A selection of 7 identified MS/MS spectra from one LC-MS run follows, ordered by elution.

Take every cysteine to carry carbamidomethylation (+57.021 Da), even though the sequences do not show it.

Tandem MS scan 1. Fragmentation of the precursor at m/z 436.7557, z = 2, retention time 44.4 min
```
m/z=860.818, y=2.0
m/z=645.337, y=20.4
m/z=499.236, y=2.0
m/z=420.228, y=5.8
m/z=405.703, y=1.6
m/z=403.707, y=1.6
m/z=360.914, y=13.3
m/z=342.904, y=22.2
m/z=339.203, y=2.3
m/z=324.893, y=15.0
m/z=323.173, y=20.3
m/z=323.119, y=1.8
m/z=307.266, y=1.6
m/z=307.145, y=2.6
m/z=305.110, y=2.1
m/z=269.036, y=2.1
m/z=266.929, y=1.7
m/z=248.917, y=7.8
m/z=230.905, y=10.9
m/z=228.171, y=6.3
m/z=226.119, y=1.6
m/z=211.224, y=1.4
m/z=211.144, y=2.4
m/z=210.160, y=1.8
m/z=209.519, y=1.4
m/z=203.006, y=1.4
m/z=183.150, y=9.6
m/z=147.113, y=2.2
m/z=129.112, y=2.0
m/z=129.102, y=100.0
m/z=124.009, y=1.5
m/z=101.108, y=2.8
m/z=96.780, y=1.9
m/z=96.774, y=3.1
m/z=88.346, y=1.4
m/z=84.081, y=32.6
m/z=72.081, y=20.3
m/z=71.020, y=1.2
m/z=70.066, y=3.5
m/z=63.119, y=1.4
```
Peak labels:
70.07 P immonium
72.08 V immonium
84.08 K-NH3 immonium
101.11 a1+
129.10 y1-H2O+
147.11 y1+
210.16 b2-H2O+
211.14 b2-NH3+
228.17 b2+
307.15 y2+
323.17 y5++
339.20 internal PQL
420.23 y3+
499.24 internal PQLC
645.34 y5+
ID: KVPQLCK
Confidence: near certain
Mods: only the fixed ones; Residues whose order the peaks leave open: K1-V2, P3-Q4

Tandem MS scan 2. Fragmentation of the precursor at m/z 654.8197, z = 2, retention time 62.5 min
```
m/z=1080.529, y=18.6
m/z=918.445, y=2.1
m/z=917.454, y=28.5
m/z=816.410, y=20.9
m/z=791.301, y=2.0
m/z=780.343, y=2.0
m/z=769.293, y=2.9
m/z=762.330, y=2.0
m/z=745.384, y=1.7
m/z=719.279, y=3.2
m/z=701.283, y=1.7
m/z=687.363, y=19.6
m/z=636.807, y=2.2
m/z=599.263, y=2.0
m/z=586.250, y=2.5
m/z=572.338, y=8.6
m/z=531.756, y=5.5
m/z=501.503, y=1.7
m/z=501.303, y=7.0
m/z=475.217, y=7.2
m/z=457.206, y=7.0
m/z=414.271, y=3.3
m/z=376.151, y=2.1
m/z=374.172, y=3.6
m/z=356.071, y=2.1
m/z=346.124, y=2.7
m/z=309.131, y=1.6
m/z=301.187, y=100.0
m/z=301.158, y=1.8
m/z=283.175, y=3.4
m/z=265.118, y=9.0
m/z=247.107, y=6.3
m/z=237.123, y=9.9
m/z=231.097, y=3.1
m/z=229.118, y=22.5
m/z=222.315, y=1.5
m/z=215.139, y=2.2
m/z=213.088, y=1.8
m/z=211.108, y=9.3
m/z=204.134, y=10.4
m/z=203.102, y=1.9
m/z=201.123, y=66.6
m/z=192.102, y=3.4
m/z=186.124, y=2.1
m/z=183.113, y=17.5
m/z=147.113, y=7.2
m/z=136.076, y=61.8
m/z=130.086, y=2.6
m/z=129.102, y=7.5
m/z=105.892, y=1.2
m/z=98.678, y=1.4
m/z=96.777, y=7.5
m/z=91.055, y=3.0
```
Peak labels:
129.10 y1-H2O+
130.09 y1-NH3+
136.08 Y immonium
147.11 y1+
186.12 y2-H2O+
201.12 a2+
203.10 internal TE-CO
204.13 y2+
211.11 b2-H2O+
213.09 internal TE-H2O
229.12 b2+
231.10 internal TE
237.12 internal YT-CO
247.11 internal YT-H2O
265.12 internal YT
283.18 y3-H2O+
301.19 y3+
346.12 internal TED
374.17 b3-H2O+
414.27 y4+
475.22 b4-H2O+
501.30 y5+
531.76 y10-H2O++
572.34 y6+
687.36 y7+
816.41 y8+
917.45 y9+
1080.53 y10+
ID: EVYTEDASLPGK
Confidence: near certain
Mods: none; Residues whose order the peaks leave open: E1-V2

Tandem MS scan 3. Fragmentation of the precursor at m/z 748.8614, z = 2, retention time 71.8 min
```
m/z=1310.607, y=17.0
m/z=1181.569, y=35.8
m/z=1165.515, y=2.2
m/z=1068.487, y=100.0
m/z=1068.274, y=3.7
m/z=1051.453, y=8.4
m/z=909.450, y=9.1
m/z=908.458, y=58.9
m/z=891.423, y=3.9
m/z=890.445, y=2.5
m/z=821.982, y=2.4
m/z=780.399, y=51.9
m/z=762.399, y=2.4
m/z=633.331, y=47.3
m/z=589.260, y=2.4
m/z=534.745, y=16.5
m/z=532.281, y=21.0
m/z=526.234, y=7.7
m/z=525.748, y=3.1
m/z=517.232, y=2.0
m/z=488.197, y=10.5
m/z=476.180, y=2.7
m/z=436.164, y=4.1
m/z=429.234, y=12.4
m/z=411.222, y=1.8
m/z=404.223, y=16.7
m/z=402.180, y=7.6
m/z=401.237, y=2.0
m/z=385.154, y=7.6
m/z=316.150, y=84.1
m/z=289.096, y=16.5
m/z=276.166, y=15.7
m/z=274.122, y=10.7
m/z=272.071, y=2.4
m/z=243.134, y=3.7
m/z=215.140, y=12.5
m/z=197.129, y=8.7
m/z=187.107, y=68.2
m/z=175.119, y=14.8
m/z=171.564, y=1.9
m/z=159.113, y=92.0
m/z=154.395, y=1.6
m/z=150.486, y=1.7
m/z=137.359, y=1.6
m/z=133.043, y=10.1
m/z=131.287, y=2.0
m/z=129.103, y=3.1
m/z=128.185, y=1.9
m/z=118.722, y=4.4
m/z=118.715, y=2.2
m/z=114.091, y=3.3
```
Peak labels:
133.04 C(cam) immonium
159.11 a2+
175.12 y1+
187.11 b2+
215.14 internal EI-CO
243.13 internal EI
274.12 internal IC
276.17 y2+
289.10 internal CQ
316.15 b3+
401.24 a4+
402.18 internal ICQ
404.22 y3+
411.22 b4-H2O+
429.23 b4+
436.16 internal CQF
526.23 y8-NH3++
532.28 y4+
534.75 y8++
589.26 b5+
633.33 y5+
780.40 y6+
890.45 y7-H2O+
891.42 y7-NH3+
908.46 y7+
1051.45 y8-NH3+
1068.49 y8+
1181.57 y9+
1310.61 y10+
ID: SVEICQFTQQTR
Confidence: near certain
Mods: only the fixed ones; Residues whose order the peaks leave open: S1-V2

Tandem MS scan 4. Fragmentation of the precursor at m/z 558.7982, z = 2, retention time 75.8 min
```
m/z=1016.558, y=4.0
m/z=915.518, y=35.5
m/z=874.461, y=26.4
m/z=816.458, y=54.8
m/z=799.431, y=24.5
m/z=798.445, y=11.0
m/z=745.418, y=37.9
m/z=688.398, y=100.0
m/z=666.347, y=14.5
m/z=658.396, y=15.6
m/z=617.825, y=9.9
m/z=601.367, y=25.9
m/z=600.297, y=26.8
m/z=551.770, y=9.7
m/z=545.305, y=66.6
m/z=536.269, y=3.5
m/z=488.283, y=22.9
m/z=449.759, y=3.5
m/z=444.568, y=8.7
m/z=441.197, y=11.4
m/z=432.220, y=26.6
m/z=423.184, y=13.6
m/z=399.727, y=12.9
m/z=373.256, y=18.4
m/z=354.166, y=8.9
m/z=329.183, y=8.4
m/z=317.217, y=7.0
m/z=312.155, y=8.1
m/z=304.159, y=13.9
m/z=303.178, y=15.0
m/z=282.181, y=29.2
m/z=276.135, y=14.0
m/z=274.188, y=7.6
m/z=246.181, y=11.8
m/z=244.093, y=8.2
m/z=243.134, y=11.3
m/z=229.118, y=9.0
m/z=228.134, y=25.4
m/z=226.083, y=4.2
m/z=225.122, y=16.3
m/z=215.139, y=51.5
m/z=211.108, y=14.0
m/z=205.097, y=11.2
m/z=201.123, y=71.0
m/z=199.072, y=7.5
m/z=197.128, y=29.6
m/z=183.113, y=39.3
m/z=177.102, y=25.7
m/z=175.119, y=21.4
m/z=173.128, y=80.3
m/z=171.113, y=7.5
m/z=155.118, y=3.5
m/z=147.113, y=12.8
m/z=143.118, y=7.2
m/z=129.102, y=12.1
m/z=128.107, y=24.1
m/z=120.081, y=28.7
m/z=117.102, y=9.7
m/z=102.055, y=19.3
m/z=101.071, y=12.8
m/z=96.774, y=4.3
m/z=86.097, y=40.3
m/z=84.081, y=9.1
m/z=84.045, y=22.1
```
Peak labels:
84.05 E-H2O immonium
86.10 L/I immonium
102.06 a1+
175.12 y1+
215.14 a2+
225.12 b2-H2O+
243.13 b2+
303.18 y3+
354.17 b3-H2O+
432.22 y4+
441.20 b4-H2O+
545.31 y5+
745.42 y7+
874.46 y8+
ID: EIESIIEAGR
Confidence: near certain
Mods: none; Residues whose order the peaks leave open: E1-I2, S4-I5, A8-G9
Probable co-eluting peptide: VTVQSLDVVR [z=2] - b2+ 201.12, y2+ 274.19, y3+ 373.26, y4+ 488.28, y5+ 601.37, y6+ 688.40, y7+ 816.46

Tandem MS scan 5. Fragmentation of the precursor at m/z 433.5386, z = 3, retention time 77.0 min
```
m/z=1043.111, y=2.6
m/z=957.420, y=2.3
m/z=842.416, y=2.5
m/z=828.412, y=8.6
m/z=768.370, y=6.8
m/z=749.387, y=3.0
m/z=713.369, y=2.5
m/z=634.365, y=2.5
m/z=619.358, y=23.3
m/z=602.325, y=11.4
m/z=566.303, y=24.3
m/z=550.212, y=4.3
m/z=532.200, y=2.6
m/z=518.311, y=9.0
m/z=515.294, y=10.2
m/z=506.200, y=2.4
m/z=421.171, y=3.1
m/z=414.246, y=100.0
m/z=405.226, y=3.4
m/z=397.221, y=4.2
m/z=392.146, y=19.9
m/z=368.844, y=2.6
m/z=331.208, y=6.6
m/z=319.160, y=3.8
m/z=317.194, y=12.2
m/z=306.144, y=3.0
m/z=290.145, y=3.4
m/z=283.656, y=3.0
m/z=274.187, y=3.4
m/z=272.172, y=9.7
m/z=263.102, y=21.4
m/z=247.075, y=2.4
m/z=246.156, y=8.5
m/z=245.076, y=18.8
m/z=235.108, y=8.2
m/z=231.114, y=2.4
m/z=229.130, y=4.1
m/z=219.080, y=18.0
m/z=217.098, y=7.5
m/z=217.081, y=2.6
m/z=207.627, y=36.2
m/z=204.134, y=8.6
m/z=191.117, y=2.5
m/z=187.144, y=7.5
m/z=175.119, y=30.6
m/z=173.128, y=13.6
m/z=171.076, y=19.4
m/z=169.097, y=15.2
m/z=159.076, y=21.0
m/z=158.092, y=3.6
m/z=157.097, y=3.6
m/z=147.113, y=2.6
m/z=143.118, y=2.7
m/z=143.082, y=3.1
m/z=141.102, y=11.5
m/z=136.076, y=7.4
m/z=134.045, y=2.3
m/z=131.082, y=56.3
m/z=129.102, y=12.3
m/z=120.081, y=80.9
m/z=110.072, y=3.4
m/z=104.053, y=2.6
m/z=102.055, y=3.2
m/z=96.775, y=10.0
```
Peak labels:
102.06 E immonium
120.08 F immonium
131.08 a2+
141.10 internal PA-CO
143.08 internal AA
158.09 y1-NH3+
159.08 b2+
169.10 internal PA
175.12 y1+
207.63 y4++
217.08 internal DE-CO
217.10 internal FS-H2O
229.13 y2-NH3+
235.11 internal FS
245.08 internal DE
246.16 y2+
263.10 internal FD
306.14 b3+
317.19 y3+
392.15 internal FDE
397.22 y4-NH3+
414.25 y4+
421.17 b4+
515.29 y5+
532.20 b5-H2O+
550.21 b5+
602.33 y6+
749.39 y7+
ID: SAFDEFSTPAAR
Confidence: near certain
Mods: none; Residues whose order the peaks leave open: S1-A2

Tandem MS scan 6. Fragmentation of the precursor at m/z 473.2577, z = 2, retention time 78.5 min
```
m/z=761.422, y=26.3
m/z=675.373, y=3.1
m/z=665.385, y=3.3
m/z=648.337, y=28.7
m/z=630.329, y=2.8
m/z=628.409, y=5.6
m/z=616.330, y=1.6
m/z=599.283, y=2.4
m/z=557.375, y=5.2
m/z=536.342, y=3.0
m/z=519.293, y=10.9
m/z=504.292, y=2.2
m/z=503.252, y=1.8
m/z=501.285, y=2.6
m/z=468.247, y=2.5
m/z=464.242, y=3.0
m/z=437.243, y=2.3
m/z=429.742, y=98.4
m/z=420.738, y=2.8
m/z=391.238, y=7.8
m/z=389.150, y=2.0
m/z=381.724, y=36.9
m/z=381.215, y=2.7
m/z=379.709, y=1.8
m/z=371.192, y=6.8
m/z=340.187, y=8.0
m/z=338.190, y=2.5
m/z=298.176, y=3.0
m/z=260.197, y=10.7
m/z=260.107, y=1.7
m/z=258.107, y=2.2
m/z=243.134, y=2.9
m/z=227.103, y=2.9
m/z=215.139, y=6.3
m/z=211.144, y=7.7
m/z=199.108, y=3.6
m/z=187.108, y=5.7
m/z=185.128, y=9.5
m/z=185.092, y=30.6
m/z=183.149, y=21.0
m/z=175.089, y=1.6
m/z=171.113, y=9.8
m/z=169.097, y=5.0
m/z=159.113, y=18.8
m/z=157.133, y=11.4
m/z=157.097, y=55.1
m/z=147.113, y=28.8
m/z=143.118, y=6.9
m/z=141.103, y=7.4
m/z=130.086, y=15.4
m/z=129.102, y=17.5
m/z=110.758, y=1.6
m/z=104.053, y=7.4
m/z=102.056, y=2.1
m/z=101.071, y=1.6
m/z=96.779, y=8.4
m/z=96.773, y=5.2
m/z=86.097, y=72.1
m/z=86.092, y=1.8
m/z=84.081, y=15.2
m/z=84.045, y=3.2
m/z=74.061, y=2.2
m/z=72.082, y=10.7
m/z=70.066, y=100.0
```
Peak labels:
70.07 P immonium
84.05 E-H2O immonium
84.08 K-NH3 immonium
86.10 L/I immonium
101.07 Q immonium
102.06 E immonium
104.05 M immonium
129.10 y1-H2O+
130.09 y1-NH3+
147.11 y1+
157.10 a2+
183.15 internal PL-CO
185.09 b2+
211.14 internal PL
215.14 internal LE-CO
243.13 internal LE
258.11 internal EQ
260.11 internal QM
260.20 y2+
298.18 b3+
340.19 internal PLE
371.19 internal LEQ
381.22 y6++
389.15 internal EQM
391.24 y3+
420.74 y7-H2O++
429.74 y7++
468.25 internal PLEQ
501.29 y4-H2O+
519.29 y4+
599.28 internal PLEQM
630.33 y5-H2O+
648.34 y5+
761.42 y6+
ID: SPLEQMLK
Confidence: near certain
Mods: none; Residues whose order the peaks leave open: none

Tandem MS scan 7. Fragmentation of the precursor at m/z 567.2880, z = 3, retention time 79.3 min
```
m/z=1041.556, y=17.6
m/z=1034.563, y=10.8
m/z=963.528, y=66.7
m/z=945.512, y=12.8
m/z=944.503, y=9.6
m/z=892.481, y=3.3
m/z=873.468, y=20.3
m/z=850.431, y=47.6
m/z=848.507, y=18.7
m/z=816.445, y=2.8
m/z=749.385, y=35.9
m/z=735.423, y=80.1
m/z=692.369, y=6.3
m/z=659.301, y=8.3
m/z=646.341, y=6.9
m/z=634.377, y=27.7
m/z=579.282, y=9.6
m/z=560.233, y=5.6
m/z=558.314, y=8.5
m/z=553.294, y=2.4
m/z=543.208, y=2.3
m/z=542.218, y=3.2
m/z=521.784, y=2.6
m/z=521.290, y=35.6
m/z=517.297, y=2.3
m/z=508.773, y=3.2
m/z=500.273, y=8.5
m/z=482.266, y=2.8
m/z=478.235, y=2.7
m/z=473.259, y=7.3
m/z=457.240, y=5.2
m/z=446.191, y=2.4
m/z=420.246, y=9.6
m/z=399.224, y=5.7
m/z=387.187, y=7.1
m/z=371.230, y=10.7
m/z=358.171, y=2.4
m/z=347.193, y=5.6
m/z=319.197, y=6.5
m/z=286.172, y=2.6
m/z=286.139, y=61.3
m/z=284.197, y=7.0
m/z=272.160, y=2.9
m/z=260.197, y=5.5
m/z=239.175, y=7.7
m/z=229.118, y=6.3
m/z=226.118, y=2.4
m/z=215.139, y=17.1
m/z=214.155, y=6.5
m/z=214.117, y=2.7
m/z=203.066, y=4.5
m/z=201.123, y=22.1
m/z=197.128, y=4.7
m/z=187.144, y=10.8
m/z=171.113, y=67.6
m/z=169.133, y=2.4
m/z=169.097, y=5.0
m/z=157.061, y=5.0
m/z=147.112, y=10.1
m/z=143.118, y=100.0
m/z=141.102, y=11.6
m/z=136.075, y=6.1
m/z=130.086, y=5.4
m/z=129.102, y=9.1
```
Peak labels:
129.10 y1-H2O+
130.09 y1-NH3+
147.11 y1+
203.07 b2+
226.12 internal PAG
260.20 y2+
358.17 internal SGVN
371.23 y3-H2O+
446.19 b5+
500.27 y4-NH3+
517.30 y4+
521.29 y10++
542.22 b6-H2O+
543.21 b6-NH3+
560.23 b6+
646.34 y5+
659.30 b7+
816.45 y7+
873.47 y8+
944.50 y9+
1041.56 y10+
ID: SDSGVNVPAGGIEQELK
Confidence: near certain
Mods: none; Residues whose order the peaks leave open: S1-D2, S3-V5, G11-I12, Q14-E15
Probable co-eluting peptide: VALTGLTMAEK [z=2] - b2+ 171.11, b3+ 284.20, y3+ 347.19, y4+ 478.24, y5+ 579.28, y6+ 692.37, y7+ 749.39, y8+ 850.43

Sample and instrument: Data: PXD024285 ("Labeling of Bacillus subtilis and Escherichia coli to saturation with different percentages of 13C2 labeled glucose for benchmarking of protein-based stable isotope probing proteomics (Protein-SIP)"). The study's record names Escherichia coli and Bacillus subtilis subsp. subtilis 6051-HGW. The sample: strain: K12; material: cells; medium: M9 minimal medium with glucose; treatment: glucose-2-13C labeling; dose: 0% 13C2 glucose (natural abundance). The proteins underwent trypsin digestion. Which instrument and fragmentation? Q Exactive Plus and HCD.